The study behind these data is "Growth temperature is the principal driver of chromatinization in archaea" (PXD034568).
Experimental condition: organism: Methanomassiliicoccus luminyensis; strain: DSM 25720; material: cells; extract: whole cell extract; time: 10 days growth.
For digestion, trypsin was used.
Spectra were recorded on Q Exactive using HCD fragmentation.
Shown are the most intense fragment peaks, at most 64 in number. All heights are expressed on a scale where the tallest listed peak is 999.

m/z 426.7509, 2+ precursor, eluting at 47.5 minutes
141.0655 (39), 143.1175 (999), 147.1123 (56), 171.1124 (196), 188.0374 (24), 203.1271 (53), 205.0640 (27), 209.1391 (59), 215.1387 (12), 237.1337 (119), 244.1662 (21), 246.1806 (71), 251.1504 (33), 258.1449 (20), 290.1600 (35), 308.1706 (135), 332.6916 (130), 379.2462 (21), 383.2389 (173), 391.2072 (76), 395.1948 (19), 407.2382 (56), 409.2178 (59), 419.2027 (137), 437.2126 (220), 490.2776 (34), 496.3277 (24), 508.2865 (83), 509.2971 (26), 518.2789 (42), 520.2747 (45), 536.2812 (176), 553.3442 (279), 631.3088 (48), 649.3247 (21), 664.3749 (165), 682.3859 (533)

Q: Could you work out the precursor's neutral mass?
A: By the relation M = (m/z − 1.00728) × 2, M is 851.487 Da.

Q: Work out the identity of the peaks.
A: a2 = 143.12, y6 = 682.39, y5 = 553.34, internal EGIH = 437.21, b2 = 171.11, y3 = 383.24, y6-H2O = 664.37, internal GIH = 308.17, y6-H2O++ = 332.69, internal HV = 237.13, y2 = 246.18, internal HV-CO = 209.14, y1 = 147.11, internal GIHV = 407.24, internal IH = 251.15, y4 = 496.33

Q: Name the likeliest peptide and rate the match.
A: GIEGIHVK - firm, 99%

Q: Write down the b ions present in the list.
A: b2.